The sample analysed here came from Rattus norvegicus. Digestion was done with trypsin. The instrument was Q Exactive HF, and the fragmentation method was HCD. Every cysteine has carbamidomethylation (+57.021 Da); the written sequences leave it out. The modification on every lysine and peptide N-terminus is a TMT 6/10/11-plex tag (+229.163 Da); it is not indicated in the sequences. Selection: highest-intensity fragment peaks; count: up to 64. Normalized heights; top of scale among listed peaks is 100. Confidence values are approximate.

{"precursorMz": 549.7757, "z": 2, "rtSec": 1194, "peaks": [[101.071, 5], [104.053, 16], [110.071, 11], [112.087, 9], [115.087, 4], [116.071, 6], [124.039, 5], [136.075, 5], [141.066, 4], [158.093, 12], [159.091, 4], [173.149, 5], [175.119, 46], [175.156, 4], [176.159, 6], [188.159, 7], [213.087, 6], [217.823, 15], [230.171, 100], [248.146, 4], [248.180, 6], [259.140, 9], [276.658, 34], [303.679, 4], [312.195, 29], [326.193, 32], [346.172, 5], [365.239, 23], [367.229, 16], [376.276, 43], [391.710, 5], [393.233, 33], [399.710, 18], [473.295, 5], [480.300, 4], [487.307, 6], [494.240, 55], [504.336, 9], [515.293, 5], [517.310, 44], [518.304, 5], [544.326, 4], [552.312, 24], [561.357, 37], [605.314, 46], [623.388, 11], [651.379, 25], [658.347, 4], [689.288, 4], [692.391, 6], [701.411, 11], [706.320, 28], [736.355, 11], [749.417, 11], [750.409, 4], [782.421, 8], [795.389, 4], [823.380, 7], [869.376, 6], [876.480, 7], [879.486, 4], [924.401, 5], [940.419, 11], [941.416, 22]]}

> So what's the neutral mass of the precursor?
1097.537 Da, where the mass equals 2 times (m/z − 1.00728).

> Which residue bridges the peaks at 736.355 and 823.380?
The interval measures 87.025 and matches serine (S), residue mass 87.032.

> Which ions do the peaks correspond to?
{"104.053": "immonium M", "112.087": "immonium R-NH3", "136.075": "immonium Y", "158.093": "y1-NH3", "175.119": "y1", "230.171": "whole tag", "259.140": "y2-NH3", "346.172": "y3-NH3", "365.239": "a1", "393.233": "b1", "494.240": "y4", "605.314": "b3", "689.288": "y6-NH3", "706.320": "y6", "736.355": "b4", "795.389": "a5", "823.380": "b5"}

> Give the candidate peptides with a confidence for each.
YPDMSTR [0.99]

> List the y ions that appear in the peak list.
y1, y4 and y6.

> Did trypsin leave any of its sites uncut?
No site was missed.